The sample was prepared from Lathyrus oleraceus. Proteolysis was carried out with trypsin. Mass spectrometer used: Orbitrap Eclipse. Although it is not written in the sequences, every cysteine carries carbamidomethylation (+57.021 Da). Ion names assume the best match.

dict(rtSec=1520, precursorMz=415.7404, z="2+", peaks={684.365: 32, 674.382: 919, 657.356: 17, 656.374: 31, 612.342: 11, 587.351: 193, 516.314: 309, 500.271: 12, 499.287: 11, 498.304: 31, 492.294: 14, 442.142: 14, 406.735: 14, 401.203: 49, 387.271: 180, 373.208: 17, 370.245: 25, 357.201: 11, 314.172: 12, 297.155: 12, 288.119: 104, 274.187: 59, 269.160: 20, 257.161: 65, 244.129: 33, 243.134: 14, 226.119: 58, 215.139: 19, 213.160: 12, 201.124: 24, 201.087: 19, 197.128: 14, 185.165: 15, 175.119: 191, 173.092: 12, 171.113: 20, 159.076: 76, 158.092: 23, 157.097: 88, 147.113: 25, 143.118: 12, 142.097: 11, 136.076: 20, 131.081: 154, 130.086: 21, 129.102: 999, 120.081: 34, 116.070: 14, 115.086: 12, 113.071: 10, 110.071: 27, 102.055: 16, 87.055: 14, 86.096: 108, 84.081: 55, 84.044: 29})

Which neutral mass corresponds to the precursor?
The value is 829.466 Da, the product of (m/z − 1.00728) and 2.

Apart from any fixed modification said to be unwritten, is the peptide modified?
No modifications to list.

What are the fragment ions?
129.102: a2+ | 674.382: y6+ | 516.314: y4+ | 587.351: y5+ | 175.119: y1+ | 387.271: y3+ | 131.081: internal SA-CO | 86.096: Imm-L/I | 288.119: internal SAE | 157.097: b2+ | 159.076: internal SA | 257.161: y2-NH3+ | 274.187: y2+ | 226.119: b3-H2O+ | 401.203: internal SAEI | 244.129: b3+ | 498.304: y4-H2O+ | 84.044: Imm-E-H2O | 370.245: y3-NH3+ | 158.092: y1-NH3+ | 215.139: internal EI-CO | 201.087: internal AE | 657.356: y6-NH3+ | 102.055: Imm-E | 185.165: internal IV-CO | 406.735: p-H2O++ | 243.134: internal EI | 173.092: internal AE-CO | 297.155: b4-H2O+ | 314.172: internal AEI | 213.160: internal IV | 499.287: y4-NH3+

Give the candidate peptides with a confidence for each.
GVSAEIVR
P(correct): 0.99
Close rivals: none

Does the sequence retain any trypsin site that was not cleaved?
Count: 0.

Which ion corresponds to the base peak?
The ion at m/z 129.102 is a2+, corresponding to the first 2 residues (GV), charge 1+, minus CO.